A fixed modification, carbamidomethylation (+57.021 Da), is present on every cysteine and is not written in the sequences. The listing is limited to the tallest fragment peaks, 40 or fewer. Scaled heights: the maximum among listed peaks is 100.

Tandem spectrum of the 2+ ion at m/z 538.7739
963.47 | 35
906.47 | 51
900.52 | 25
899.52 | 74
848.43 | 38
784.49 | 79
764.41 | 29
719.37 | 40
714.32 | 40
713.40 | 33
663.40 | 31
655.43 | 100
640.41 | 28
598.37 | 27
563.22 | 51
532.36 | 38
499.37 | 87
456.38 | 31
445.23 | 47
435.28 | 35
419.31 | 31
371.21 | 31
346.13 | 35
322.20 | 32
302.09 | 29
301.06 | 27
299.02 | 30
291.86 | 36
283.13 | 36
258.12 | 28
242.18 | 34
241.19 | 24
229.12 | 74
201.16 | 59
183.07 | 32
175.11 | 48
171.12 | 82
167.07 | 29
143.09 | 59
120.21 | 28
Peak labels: 175.11 = y1 +R; 322.20 = y2 +M(+15.99); 435.28 = y3 +I; 563.22 = y4 +Q; 719.37 = y6 +GV; 848.43 = y7 +E; 963.47 = y8 +D; 229.12 = b2 +LD; 201.16 = a2
Shortlist:
1) LDEGVQIM(+15.99)R | 99%
Modified residues: oxidation on M8; Chemical formula: C44H77N13O16S; Theoretical neutral mass: 1075.5332 Da; Error: +0.0 ppm; Intensity explained: 24%; Bonds covered: 7 of 8; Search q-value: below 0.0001; From protein: Luciferase-like protein (MSMEI_5564, I7GFN4); Protein positions: 139-147

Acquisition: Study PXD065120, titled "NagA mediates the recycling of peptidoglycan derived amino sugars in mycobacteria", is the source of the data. Biological source: Mycolicibacterium smegmatis. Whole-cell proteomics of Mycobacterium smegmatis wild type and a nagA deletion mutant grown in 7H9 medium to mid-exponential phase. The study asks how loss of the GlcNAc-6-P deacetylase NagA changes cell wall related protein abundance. The sample: material: whole cells; medium: Middlebrook 7H9; time: mid-exponential phase (OD600 0.8); genotype: wild type. Digest: trypsin. Analysis was carried out on Orbitrap Fusion. Fragment masses are of low resolution, good to about 0.5 m/z.